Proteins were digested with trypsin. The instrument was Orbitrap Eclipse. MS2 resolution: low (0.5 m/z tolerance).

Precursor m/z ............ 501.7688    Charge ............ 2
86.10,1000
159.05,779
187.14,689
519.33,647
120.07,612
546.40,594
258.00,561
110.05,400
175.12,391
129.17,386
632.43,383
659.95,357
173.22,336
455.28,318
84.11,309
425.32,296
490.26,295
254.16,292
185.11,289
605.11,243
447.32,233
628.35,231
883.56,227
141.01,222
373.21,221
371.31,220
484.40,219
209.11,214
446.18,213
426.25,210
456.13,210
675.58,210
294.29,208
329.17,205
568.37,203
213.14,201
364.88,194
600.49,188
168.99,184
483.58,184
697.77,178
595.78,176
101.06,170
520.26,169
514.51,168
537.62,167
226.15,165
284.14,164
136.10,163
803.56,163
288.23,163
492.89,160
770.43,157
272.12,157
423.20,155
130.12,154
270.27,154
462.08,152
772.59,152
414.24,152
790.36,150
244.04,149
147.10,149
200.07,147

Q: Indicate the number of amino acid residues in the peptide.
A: Residue count: 9.

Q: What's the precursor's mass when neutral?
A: Subtract 1.00728 from the m/z and multiply the result by 2: 1001.523 Da.

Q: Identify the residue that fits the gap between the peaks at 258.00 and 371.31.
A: The two peaks differ by 113.31; this matches leucine or isoleucine (L/I), residue mass 113.08.

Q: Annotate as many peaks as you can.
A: immonium L/I (86.10) | y_1-H2O (129.17) | y_1 (147.10) | a_2 (159.05) | b_2-H2O (168.99) | b_2 (187.14) | b_3 (258.00) | y_2 (294.29) | b_4 (371.31) | b_5 (484.40) | prec-H2O++ (492.89) | y_4 (519.33) | y_4 13C (520.26) | y_5 (632.43)

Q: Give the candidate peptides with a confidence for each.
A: DAALLPQM(+15.99)K
Confidence: near certain